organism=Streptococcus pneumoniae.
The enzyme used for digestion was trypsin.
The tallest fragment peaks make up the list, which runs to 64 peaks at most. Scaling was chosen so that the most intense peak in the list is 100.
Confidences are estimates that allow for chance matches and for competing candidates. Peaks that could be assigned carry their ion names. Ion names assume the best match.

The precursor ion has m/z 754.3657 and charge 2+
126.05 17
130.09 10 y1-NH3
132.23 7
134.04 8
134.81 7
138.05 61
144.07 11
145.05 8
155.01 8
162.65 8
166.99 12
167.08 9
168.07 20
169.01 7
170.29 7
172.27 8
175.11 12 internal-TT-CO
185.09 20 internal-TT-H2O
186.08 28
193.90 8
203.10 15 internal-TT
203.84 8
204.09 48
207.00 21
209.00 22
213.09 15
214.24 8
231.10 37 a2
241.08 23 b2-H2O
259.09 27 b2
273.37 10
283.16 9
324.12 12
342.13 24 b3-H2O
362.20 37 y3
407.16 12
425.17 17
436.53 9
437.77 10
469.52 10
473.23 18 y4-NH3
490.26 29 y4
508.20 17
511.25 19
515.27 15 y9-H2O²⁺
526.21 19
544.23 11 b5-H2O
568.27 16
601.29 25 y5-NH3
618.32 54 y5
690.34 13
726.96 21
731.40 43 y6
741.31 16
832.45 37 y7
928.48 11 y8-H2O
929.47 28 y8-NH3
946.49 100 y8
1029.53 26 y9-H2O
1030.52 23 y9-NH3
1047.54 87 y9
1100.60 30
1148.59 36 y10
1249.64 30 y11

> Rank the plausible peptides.
EETTTNTIQQSQK
Chance of being right: 0.99
Other candidates: none in contention

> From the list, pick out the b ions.
b2.

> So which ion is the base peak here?
m/z: 946.49 | Ion: y8 | Description: the last 8 residues (NTIQQSQK), charge 1+

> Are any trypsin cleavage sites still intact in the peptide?
No, none.